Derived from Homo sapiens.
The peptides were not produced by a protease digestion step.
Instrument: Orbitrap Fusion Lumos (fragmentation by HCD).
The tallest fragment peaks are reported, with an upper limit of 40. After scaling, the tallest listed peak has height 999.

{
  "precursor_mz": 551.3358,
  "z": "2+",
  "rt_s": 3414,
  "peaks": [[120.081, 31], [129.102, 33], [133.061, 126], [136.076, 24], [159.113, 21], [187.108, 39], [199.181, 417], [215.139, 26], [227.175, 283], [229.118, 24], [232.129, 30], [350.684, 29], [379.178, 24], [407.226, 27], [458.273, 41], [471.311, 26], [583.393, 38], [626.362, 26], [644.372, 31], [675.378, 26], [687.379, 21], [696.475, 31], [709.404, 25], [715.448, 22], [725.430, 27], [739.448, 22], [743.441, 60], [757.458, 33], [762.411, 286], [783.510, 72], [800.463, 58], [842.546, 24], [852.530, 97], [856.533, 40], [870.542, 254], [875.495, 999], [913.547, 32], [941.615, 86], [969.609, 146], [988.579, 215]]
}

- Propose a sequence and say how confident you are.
  ILISRISSVGG (prob. 0.99)

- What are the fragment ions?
  133.061 [y2], 159.113 [SV-CO internal], 187.108 [SV internal], 199.181 [a2], 227.175 [b2], 232.129 [y3], 583.393 [b5], 675.378 [y7], 696.475 [b6], 762.411 [y8], 783.510 [b7], 842.546 [a8], 852.530 [b8-H2O], 870.542 [b8], 875.495 [y9], 941.615 [a9], 969.609 [b9], 988.579 [y10]

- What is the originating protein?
  Complement factor H-related protein 1 (CFHR1, Q03591), residues 8 to 18; the same sequence is also encoded elsewhere (other genes: 1).

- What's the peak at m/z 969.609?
  The peak at m/z 969.609 belongs to b9, i.e. the first 9 residues (ILISRISSV), charge 1+.

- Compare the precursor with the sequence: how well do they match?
  m/z calculated: 551.3350. Resulting error: +1.5 ppm.

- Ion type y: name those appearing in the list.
  y2, y3, y7, y8, y9 and y10.